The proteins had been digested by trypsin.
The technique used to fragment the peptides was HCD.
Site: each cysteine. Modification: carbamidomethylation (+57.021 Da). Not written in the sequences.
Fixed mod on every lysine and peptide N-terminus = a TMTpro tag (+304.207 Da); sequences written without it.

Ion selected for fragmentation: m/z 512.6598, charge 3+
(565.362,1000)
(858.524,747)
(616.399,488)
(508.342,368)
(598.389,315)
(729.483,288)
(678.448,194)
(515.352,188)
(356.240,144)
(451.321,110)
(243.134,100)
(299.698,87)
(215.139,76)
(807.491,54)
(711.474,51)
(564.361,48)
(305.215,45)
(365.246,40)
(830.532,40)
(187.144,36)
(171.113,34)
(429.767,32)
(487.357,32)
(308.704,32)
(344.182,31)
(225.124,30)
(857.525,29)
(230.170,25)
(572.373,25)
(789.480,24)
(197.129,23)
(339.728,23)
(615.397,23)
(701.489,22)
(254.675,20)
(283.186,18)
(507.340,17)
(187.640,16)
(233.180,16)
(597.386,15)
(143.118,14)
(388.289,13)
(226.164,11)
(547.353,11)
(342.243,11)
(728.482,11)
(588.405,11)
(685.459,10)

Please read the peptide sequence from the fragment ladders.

With a charge of 3+, the precursor at m/z 512.6598 amounts to 1534.958 Da as a neutral molecule.

Start at 19.018 (water plus a proton) and follow the y series from the C-terminus:
y1 451.321: +432.303 = K(+304.21)
y2 508.342: +57.021 = G
y3 565.362: +57.020 = G
y4 678.448: +113.086 = L/I
y5 807.491: +129.043 = E
The last y ion falls 728.47 short of MH+, which corresponds to a gap that this step does not resolve

b ladder (N-terminus first), start = proton (1.007):
b2 515.352: +514.345 = perhaps L/I + P, after taking off the terminal +304.21 (order unknown)
b3 616.399: +101.047 = T
b4 729.483: +113.084 = L/I
b5 858.524: +129.041 = E

Combined: [514.345 Da]TLELGGK. These steps give only the mass of each gap. Each L may be isoleucine.

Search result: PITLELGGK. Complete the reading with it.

[TMTpro]-PI weighs 514.344, for the gap of 514.345.
The peptide's calculated mass is 1534.958 Da.

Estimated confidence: firm, 99%
Assignments:
y3	565.362
b5	858.524
b3	616.399
y2	508.342
b3-H2O	598.389
b4	729.483
y4	678.448
b2	515.352
y1	451.321
internal LE	243.134
internal IT	215.139
y5	807.491
b4-H2O	711.474
tag ion	305.215
a5	830.532
internal IT-CO	187.144
internal LG	171.113
a2	487.357
internal TLE	344.182
internal LE-H2O	225.124
y5-H2O	789.480
internal IT-H2O	197.129
y4++	339.728
a4	701.489
y2++	254.675
y3++	283.186
internal LG-CO	143.118
y1++	226.164
y3-H2O	547.353
a3	588.405